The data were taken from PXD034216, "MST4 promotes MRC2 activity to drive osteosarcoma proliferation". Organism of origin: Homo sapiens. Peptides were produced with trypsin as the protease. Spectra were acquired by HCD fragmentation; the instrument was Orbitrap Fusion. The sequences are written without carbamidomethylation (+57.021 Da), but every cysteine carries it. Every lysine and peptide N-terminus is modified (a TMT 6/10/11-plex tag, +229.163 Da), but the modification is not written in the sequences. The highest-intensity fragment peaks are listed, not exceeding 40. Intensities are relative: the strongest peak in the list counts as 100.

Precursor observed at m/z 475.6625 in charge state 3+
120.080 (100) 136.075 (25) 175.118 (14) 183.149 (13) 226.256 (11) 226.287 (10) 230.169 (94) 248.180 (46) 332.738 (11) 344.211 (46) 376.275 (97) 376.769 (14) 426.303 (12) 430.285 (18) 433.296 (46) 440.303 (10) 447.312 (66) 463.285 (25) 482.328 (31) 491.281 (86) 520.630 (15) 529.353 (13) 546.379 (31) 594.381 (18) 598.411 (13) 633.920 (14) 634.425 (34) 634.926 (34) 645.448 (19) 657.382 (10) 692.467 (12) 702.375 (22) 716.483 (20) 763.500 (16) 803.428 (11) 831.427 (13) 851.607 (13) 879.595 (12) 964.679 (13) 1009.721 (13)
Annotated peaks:
m/z 433.296: y2
m/z 546.379: y3
m/z 645.448: y4
m/z 716.483: y5
m/z 879.595: b6
m/z 440.303: b6++
m/z 529.353: y3-NH3
m/z 482.328: b2-NH3
m/z 692.467: b4-NH3
m/z 763.500: b5-NH3
m/z 230.169: intact tag
Call: LRPIAVIKG, 0.99
Modified residues: only the fixed ones | Calculated mass: 1423.9644 Da | Mass error: +0.9 ppm | Intensity explained: 27% | Protein match: RNA-splicing ligase RtcB homolog (RTCB, Q9Y3I0) | Protein positions: 497-505 | Protein's organism: Homo sapiens | Neutral mass: 1423.966 Da